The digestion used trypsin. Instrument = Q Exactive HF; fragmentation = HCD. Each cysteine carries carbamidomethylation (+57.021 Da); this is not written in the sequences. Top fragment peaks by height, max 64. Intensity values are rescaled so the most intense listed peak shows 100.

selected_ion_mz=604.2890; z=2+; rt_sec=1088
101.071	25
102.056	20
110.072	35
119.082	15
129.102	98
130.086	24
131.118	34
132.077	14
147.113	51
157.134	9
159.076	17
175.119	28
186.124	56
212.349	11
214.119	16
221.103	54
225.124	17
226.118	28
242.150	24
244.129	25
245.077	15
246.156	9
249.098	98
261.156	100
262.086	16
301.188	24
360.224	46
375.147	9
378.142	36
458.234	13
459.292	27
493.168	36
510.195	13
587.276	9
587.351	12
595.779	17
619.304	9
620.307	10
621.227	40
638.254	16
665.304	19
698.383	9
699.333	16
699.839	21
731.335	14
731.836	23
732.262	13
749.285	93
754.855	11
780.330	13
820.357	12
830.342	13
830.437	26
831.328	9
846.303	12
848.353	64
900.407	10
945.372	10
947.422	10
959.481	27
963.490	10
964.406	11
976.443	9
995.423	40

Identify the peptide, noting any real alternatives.
(pyro)-QHEDQQVVNK
ID confidence: 99%

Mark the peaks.
147.113 [y1], 261.156 [y2], 360.224 [y3], 459.292 [y4], 587.351 [y5], 830.437 [y7], 959.481 [y8], 249.098 [b2], 378.142 [b3], 493.168 [b4], 621.227 [b5], 749.285 [b6], 375.147 [b6²⁺], 848.353 [b7], 947.422 [b8], 129.102 [y1-H2O], 130.086 [y1-NH3], 244.129 [y2-NH3], 698.383 [y6-NH3], 732.262 [b6-NH3], 830.342 [b7-H2O], 831.328 [b7-NH3], 221.103 [a2], 820.357 [a7], 595.779 [parent-NH3²⁺], 186.124 [int VN-CO], 214.119 [int VN], 245.077 [int ED], 510.195 [int HEDQ], 101.071 [imm. Q], 102.056 [imm. E], 110.072 [imm. H]

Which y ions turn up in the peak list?
y1, y2, y3, y4, y5, y7 and y8.

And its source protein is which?
Erbin (Erbin, Q80TH2), residues 520 to 529.

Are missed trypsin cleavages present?
No, none.